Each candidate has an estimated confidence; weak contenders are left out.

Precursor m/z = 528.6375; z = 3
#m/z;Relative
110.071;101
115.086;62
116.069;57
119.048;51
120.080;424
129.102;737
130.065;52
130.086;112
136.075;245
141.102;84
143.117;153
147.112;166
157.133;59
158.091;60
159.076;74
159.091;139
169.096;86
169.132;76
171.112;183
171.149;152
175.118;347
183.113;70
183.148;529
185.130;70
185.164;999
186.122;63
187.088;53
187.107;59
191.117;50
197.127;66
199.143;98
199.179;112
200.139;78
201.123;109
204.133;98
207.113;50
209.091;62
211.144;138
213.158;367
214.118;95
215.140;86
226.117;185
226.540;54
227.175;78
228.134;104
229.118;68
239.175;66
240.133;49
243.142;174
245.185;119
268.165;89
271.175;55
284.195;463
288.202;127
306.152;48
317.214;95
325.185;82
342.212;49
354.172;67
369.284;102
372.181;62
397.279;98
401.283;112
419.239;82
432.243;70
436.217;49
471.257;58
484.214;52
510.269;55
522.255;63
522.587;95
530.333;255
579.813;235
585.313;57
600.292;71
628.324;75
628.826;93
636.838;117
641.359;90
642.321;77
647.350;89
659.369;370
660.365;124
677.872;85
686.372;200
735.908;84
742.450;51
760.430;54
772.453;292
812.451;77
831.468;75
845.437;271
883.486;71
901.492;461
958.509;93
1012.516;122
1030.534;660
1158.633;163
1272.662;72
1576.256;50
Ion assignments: 175.118 is y1 +R, 288.202 is y2 +L, 401.283 is y3 +L, 530.333 is y4 +E, 659.369 is y5 +E, 772.453 is y6 +I, 901.492 is y7 +E, 1030.534 is y8 +E, 1158.633 is y9 +K, 579.813 is y9(2+), 1272.662 is y10 +N, 636.838 is y10(2+), 686.372 is y11(2+) +V, 735.908 is y12(2+) +V, 213.158 is b2 +IV, 342.212 is b6(2+), 812.451 is b7 +E, 158.091 is y1-17, 271.175 is y2-17, 641.359 is y5-18, 883.486 is y7-18, 1012.516 is y8-18, 628.324 is y10-17(2+), 677.872 is y11-17(2+), 185.164 is a2, 471.257 is VNKE internal, 628.826 is y10-17(2+) iso1
Hits:
1) IVVNKEEIEELLR, 99%
Modified residues: none
Elemental formula: C70H122N18O23
Calculated monoisotopic mass: 1582.8930 Da
Precursor mass error: -1.5 ppm
Backbone bonds with an ion: 12 of 12
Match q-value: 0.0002
Residues whose order the peaks leave open: none

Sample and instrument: Ex vivo fecal microbiota cultured with drugs; proteins trypsin-digested; label-free nanoLC-MS/MS on C18 tip column, 1 h gradient, Orbitrap Exploris 480, DDA top-15 HCD. The proteins underwent trypsin digestion. MS/MS on Orbitrap Exploris 480, fragmentation by HCD.